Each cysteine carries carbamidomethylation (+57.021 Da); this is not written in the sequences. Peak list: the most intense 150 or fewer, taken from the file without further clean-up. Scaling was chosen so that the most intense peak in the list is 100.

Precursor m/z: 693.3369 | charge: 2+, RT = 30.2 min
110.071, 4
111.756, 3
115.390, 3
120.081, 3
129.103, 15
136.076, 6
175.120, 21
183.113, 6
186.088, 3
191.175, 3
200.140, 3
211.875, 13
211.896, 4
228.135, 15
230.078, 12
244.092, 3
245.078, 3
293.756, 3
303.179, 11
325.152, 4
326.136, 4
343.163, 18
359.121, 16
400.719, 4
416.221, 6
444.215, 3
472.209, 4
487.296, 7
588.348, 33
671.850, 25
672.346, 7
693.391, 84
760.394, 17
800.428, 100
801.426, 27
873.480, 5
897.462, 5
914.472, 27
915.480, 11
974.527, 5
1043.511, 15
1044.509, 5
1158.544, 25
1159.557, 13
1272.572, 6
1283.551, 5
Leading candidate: INDENPDTAIQR (0.99)
Mods: none; Formula: C56H92N18O23; Calculated monoisotopic mass: 1384.6583 Da; Precursor mass error: +0.7 ppm; Matched intensity: 60%; Backbone bonds with an ion: 8 of 11; From protein: Transcription termination factor Rho (rho, Q180Y6); Order taken from the database: I1-N2, P6-D7, A9-I10
Ions assigned: 175.120 = y1, 200.140 = a2, 228.135 = b2, 230.078 = internal-ND, 244.092 = internal-EN, 245.078 = internal-DE, 303.179 = y2, 325.152 = b3-H2O, 326.136 = b3-NH3, 343.163 = b3, 359.121 = internal-NDE, 400.719 = y7^2+, 472.209 = b4, 487.296 = y4, 588.348 = y5, 800.428 = y7, 801.426 = y7 isotope, 914.472 = y8, 915.480 = y8 isotope, 1043.511 = y9, 1044.509 = y9 isotope, 1158.544 = y10

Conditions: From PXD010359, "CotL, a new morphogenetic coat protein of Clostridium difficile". Organism(s): Clostridioides difficile 630. Recorded for this sample: strain: 630; material: spores; extract: total spore proteins, urea 8 M. The proteins were cleaved with trypsin. Recorded with HCD fragmentation (instrument: Q Exactive HF).